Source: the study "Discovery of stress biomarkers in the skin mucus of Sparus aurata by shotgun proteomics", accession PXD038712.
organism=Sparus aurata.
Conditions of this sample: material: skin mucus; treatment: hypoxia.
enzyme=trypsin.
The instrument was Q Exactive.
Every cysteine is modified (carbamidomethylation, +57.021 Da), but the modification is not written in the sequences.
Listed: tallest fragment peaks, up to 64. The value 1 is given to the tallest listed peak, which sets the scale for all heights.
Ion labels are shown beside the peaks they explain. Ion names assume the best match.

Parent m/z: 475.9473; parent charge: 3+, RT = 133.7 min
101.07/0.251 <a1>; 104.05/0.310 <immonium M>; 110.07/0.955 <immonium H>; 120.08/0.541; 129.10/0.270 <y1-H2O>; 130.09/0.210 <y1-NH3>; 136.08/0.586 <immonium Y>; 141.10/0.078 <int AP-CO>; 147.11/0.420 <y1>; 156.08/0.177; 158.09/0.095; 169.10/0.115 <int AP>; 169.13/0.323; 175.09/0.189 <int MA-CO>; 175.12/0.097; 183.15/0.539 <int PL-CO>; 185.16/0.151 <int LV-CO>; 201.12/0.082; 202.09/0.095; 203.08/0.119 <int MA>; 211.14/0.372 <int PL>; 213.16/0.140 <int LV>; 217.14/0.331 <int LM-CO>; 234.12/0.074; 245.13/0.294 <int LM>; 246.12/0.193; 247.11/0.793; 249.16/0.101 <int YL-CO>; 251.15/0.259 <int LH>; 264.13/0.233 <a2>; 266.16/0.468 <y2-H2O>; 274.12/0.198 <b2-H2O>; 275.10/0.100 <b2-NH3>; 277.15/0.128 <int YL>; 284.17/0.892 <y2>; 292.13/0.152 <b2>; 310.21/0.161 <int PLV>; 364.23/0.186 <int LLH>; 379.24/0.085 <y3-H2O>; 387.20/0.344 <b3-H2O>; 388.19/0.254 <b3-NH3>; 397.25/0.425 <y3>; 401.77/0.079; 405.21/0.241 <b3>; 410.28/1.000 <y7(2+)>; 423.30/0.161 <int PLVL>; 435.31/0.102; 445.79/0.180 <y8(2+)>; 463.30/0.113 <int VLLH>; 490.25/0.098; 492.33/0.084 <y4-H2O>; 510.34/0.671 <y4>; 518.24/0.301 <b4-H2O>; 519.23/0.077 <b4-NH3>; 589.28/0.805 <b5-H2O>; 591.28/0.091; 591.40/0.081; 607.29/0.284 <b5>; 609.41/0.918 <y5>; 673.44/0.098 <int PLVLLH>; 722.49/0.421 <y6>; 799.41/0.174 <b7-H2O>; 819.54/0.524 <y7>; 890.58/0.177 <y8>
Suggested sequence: QYLMAPLVLLHK
Confidence: 0.99
Could also be: -
Mods: none
Molecular formula: C68H112N16O15S
Mass error: -0.9 ppm
Share of listed intensity explained: 84%
Bond coverage: 10 of 11
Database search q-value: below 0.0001
Observed mass: 1424.820 Da